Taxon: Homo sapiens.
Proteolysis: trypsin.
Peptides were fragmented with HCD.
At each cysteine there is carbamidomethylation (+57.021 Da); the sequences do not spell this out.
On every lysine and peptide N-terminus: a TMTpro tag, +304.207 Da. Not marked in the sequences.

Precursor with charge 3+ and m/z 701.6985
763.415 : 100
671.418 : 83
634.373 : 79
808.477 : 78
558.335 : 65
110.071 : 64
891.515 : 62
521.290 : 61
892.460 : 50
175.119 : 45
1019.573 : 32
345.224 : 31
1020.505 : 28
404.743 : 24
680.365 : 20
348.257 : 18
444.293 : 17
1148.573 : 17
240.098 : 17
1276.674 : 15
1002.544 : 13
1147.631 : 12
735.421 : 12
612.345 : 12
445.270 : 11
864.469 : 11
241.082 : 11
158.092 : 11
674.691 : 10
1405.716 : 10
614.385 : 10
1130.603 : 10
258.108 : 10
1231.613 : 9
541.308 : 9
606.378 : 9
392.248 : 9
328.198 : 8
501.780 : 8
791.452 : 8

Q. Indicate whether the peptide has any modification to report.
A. Yes, modified as follows: oxidation on M8.

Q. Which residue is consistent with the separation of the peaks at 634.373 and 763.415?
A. The match is glutamate (E): gap 129.042, residue mass 129.043.

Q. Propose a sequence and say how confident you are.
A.
#1 SELEEQQM(+15.99)HLNVGLR, probability 99%

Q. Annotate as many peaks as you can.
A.
- Imm-H, 110.071
- y1-NH3, 158.092
- y1, 175.119
- internal EQ-H2O, 240.098
- internal EQ, 258.108
- y3-NH3, 328.198
- y3, 345.224
- b1, 392.248
- y7++, 404.743
- y4, 444.293
- b2, 521.290
- y5-NH3, 541.308
- y5, 558.335
- a3, 606.378
- b3, 634.373
- y6, 671.418
- precursor-CH4SO+++, 680.365
- a4, 735.421
- b4, 763.415
- y7-NH3, 791.452
- y7, 808.477
- a5, 864.469
- y8-CH4SO, 891.515
- b5, 892.460
- y9-CH4SO, 1019.573
- y10-CH4SO, 1147.631
- b7, 1148.573
- b8-CH4SO, 1231.613
- y11-CH4SO, 1276.674
- y12-CH4SO, 1405.716

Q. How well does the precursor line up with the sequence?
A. The mass error is -0.7 ppm, as the calculated m/z is 701.6990.

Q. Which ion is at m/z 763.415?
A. m/z 763.415, ion b4, the first 4 residues (SELE), charge 1+.